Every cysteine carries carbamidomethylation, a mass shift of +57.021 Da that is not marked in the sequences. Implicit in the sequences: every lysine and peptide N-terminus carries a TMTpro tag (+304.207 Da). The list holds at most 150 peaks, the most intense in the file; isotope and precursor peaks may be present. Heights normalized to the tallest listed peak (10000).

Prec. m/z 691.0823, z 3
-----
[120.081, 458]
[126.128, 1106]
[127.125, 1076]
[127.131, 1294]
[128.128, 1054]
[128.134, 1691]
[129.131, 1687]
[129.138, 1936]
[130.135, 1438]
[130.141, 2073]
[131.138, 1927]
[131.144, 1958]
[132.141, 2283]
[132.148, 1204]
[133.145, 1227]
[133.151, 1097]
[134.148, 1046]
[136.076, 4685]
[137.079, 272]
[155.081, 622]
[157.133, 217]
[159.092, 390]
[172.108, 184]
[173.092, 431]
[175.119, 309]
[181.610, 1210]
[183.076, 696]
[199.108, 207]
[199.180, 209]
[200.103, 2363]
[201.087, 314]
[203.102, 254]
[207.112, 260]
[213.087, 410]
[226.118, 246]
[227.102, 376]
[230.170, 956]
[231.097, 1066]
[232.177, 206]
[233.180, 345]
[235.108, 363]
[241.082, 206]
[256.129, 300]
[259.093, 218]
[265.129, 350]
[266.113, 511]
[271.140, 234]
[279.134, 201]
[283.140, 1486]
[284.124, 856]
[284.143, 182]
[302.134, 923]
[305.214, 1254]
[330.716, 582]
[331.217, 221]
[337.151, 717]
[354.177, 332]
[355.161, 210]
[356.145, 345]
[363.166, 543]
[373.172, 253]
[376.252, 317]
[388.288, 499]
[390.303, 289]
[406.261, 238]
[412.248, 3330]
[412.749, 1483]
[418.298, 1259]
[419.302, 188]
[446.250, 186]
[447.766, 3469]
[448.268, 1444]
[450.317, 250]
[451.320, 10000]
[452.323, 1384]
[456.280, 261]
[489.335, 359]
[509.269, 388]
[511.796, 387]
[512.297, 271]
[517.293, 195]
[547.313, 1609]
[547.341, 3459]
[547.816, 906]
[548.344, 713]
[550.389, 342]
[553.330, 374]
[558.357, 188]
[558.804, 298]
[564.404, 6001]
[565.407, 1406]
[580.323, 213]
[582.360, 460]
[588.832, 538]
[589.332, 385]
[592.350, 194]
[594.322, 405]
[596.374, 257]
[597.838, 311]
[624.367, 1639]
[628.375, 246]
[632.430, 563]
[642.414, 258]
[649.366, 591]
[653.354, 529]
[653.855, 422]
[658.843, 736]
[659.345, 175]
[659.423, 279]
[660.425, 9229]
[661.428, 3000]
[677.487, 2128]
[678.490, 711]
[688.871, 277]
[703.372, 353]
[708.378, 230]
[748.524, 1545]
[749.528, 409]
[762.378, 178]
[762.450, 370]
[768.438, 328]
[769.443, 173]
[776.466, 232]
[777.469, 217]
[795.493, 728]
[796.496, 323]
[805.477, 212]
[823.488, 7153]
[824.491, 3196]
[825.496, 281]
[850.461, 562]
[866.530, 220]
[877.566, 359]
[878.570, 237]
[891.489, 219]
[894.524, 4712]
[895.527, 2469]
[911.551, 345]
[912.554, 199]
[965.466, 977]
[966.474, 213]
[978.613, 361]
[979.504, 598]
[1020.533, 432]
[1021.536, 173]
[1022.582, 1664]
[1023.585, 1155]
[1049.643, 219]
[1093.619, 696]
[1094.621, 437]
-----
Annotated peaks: 451.32 y_1 +K; 564.40 y_2 +L; 677.49 y_3 +L; 748.52 y_4 +A; 877.57 y_5 +E; 978.61 y_6 +T; 1049.64 y_7 +A; 418.30 b_1 +L; 547.34 b_2 +E; 660.43 b_3 +L; 823.49 b_4 +Y; 894.52 b_5 +A; 1022.58 b_6 +Q; 1093.62 b_7 +A; 642.41 b_3-H2O; 805.48 b_4-H2O; 390.30 a_1; 632.43 a_3; 795.49 a_4; 866.53 a_5; 155.08 int. AT-H2O; 172.11 int. AQ-CO; 173.09 int. AT; 183.08 int. EA-H2O; 200.10 int. AQ; 201.09 int. EA; 203.10 int. TE-CO; 207.11 int. YA-CO; 213.09 int. TE-H2O; 231.10 int. TE; 235.11 int. YA; 271.14 int. AQA; 284.12 int. ATE-H2O; 302.13 int. ATE; 363.17 int. YAQ; 373.17 int. ATEA; 136.08 imm. Y; 305.21 whole tag; 126.13 reporter ion; 127.13 reporter ion; 127.13 reporter ion; 128.13 reporter ion; 128.13 reporter ion; 129.13 reporter ion; 129.14 reporter ion; 130.14 reporter ion; 130.14 reporter ion; 131.14 reporter ion; 131.14 reporter ion; 132.14 reporter ion; 132.15 reporter ion; 133.15 reporter ion; 133.15 reporter ion; 134.15 reporter ion; 137.08 imm. Y iso1; 419.30 b_1 iso1; 452.32 y_1 iso1; 548.34 b_2 iso1; 565.41 y_2 iso1; 661.43 b_3 iso1; 678.49 y_3 iso1; 749.53 y_4 iso1; 796.50 a_4 iso1; 824.49 b_4 iso1; 825.50 b_4 iso2; 878.57 y_5 iso1; 895.53 b_5 iso1; 1023.59 b_6 iso1; 1094.62 b_7 iso1
Peptide candidates:
1) LELYAQATEALLK (99%)
Theoretical neutral mass: 2070.2222 Da; Precursor error: +1.4 ppm; Share of listed intensity explained: 72%; Cleavages seen: 12 of 12; Protein's organism: Homo sapiens
Likely interfering peptide: AICIEEIGIWMK [z=3] - 489.34 b_2; 582.36 y_2; 649.37 b_3; 762.45 b_4; 768.44 y_3; 891.49 b_5; 1020.53 b_6

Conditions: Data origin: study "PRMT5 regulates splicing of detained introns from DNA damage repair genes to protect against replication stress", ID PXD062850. Sample from Homo sapiens. Enzyme: trypsin. Note that the data were acquired on Orbitrap Eclipse with HCD fragmentation.